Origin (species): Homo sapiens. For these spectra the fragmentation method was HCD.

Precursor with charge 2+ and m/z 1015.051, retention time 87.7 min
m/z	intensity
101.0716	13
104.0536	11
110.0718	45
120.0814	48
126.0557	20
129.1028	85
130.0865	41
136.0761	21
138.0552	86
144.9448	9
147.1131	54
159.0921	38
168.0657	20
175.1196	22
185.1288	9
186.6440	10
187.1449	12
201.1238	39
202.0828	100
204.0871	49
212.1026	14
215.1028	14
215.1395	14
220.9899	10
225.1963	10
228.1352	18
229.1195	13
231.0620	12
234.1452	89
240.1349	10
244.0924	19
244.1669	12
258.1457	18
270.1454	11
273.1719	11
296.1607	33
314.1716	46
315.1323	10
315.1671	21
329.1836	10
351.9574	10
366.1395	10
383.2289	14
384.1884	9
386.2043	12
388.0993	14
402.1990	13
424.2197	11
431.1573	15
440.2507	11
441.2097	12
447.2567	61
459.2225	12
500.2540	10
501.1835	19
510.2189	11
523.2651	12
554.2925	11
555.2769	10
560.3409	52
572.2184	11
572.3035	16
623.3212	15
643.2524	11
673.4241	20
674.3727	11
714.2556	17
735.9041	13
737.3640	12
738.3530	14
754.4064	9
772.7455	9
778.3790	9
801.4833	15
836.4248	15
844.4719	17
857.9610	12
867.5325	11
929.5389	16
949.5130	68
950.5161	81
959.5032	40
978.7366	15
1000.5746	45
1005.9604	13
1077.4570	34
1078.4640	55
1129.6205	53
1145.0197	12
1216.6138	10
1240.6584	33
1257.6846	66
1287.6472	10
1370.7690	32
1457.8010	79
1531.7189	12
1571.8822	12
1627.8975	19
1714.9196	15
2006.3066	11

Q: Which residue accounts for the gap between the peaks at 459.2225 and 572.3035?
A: A difference of 113.0810 is observed; it matches leucine or isoleucine (L/I), residue mass 113.0841.

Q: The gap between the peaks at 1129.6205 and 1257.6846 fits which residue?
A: Gap: 128.0641 | Match: glutamine (Q) | Residue mass: 128.0586

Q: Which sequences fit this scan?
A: {"SNLSGLSLQEAQQILNVSK": "99%"}

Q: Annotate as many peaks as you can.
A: 202.0828 -> b2, 234.1452 -> y2, 129.1028 -> y1-H2O, 1457.8010 -> y13, 1257.6846 -> y11, 447.2567 -> y4, 147.1131 -> y1, 1129.6205 -> y10, 560.3409 -> y5, 1000.5746 -> y9, 130.0865 -> y1-NH3, 1240.6584 -> y11-NH3, 1370.7690 -> y12, 315.1671 -> b3, 673.4241 -> y6, 1627.8975 -> y15, 258.1457 -> internal LSG, 572.3035 -> b6, 929.5389 -> y8, 801.4833 -> y7, 1714.9196 -> y16, 402.1990 -> b4, 101.0716 -> immonium Q, 459.2225 -> b5, 857.9610 -> y16++, 441.2097 -> b5-H2O, 554.2925 -> b6-H2O, 240.1349 -> internal LSG-H2O, 329.1836 -> internal SLQ, 555.2769 -> b6-NH3, 754.4064 -> b8-H2O, 384.1884 -> b4-H2O